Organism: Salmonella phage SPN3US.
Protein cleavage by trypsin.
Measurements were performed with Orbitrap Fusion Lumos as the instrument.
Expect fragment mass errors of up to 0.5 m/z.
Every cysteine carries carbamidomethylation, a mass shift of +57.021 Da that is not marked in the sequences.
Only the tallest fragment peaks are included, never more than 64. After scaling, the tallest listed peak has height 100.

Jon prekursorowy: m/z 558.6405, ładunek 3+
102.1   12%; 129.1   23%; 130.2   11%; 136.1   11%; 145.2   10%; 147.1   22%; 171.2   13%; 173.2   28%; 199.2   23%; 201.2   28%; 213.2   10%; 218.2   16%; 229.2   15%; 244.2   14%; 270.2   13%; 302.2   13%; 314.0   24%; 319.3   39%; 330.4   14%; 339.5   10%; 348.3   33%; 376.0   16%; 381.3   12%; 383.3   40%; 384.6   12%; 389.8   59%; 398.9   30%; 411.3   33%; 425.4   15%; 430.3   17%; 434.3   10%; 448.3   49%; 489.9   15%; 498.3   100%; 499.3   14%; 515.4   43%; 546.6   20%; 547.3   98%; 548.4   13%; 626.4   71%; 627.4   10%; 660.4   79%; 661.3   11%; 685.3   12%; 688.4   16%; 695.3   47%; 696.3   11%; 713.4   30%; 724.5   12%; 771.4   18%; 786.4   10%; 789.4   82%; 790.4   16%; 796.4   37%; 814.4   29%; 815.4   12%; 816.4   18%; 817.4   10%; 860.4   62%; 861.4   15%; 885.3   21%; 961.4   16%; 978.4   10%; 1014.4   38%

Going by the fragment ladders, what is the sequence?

Precursor m/z 558.6405 at 3+ works out to 1672.900 Da neutral mass.

y ladder (C-terminus first), start = water + proton (19.018):
y1 147.1: +128.1 = K/Q
y2 218.2: +71.1 = A
y3 319.3: +101.1 = T
y4 448.3: +129.0 = E
y5 547.3: +99.0 = V
y6 660.4: +113.1 = L/I
y7 789.4: +129.0 = E
y8 860.4: +71.0 = A
y9 961.4: +101.0 = T
From the final y ion to the whole peptide (MH+): 712.5 = an open gap

For the b series, read from the N-terminus and start from a proton (1.007):
b2 270.2: +269.2 = tentatively L/I + R, order unknown
b3 383.3: +113.1 = L/I
b4 498.3: +115.0 = D
b5 626.4: +128.1 = K/Q
b6 713.4: +87.0 = S
b7 814.4: +101.0 = T
b9 1014.4: +200.0 = tentatively A + E, or L/I + S, or T + V, order unknown

Putting the steps together: [269.2 Da]LD(K/Q)STAELVETA(K/Q). This is not a full sequence. I and L are not distinguished.

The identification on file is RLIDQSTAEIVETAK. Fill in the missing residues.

269.2: RL, 269.185 by calculation
The whole peptide comes to 1672.900 Da, against 1672.900 measured.

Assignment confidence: very high
Annotated peaks: {"129.1": "a1 or y1-H2O", "147.1": "y1", "218.2": "y2", "270.2": "b2", "319.3": "y3", "383.3": "b3", "398.9": "b7-H2O²⁺", "434.3": "b8-H2O²⁺", "448.3": "y4", "498.3": "b4", "499.3": "b4 M+1", "547.3": "y5", "548.4": "y5 M+1", "626.4": "b5", "627.4": "b5 M+1", "660.4": "y6", "661.3": "y6 M+1", "685.3": "a6", "713.4": "b6", "789.4": "y7", "790.4": "y7 M+1", "814.4": "b7", "815.4": "b7 M+1", "860.4": "y8", "861.4": "y8 M+1", "961.4": "y9", "1014.4": "b9"}